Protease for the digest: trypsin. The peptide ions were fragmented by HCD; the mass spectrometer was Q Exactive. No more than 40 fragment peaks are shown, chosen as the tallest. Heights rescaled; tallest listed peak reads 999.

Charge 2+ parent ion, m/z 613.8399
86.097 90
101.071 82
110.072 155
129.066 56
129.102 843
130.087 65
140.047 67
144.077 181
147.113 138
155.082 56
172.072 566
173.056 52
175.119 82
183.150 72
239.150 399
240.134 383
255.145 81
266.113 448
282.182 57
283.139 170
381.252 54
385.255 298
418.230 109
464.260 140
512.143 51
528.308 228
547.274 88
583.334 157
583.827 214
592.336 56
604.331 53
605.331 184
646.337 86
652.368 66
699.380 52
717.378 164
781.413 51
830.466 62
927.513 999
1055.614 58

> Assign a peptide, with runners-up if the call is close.
[Carbamyl]-QKPIAVEAAEK (0.85) or something unlisted (0.15)

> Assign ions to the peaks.
86.097,imm(L/I)
101.071,imm(Q)
129.102,y1-H2O
130.087,y1-NH3
144.077,a1
147.113,y1
172.072,b1
282.182,internal-PIA
283.139,b2-NH3
381.252,internal-PIAV
418.230,y4
464.260,y9++
528.308,y10++
547.274,y5
605.331,parent-NH3++
646.337,y6
717.378,y7
830.466,y8
927.513,y9
1055.614,y10

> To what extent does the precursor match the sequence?
The m/z calculates to 613.8406, so the error is -1.1 ppm.

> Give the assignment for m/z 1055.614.
At m/z 1055.614: y10, corresponding to the last 10 residues (KPIAVEAAEK), charge 1+.

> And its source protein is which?
Uncharacterized protein (NEMVEDRAFT_v1g189251, A7SFJ1), residues 134 to 144.